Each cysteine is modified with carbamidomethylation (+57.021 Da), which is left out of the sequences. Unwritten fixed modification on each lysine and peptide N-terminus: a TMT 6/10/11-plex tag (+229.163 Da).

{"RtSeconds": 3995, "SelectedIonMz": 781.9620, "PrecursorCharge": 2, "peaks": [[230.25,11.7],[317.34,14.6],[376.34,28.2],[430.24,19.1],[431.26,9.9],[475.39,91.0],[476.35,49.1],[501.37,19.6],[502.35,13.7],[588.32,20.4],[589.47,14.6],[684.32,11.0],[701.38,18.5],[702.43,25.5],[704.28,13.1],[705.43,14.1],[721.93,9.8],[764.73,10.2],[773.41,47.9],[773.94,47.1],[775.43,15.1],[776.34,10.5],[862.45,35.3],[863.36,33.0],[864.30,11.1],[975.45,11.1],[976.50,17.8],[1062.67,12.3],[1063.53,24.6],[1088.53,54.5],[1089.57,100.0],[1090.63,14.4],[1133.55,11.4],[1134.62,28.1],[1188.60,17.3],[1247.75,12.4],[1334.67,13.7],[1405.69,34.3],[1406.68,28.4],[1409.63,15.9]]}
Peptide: SLASLSANDVK - near certain, 99%
Elemental formula: C62[13C]8H121N15[15N]2O22
Theoretical neutral mass: 1561.9081 Da
Bonds covered: 9 of 10
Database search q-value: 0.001
Precursor neutral mass: 1561.909 Da
Assignments: [(475.39, "y2"), (1088.53, "b9"), (773.41, "prec-H2O²⁺"), (773.94, "prec-NH3²⁺"), (862.45, "y6"), (376.34, "y1"), (588.32, "b4"), (501.37, "b3"), (430.24, "b2"), (701.38, "b5"), (775.43, "y5"), (317.34, "b1"), (704.28, "y4"), (1062.67, "y8"), (1133.55, "y9"), (975.45, "y7")]

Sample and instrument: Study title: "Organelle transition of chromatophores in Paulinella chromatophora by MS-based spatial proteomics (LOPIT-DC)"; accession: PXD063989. The biological source of the sample is Paulinella chromatophora. Experimental condition: material: cells; channels: 10 differential centrifugation fractions plus whole cell lysate. Peptides were produced with trypsin as the protease. Tandem mass spectra were obtained on Orbitrap Fusion Lumos by means of CID fragmentation. The fragment scans are low resolution (about ±0.5 m/z).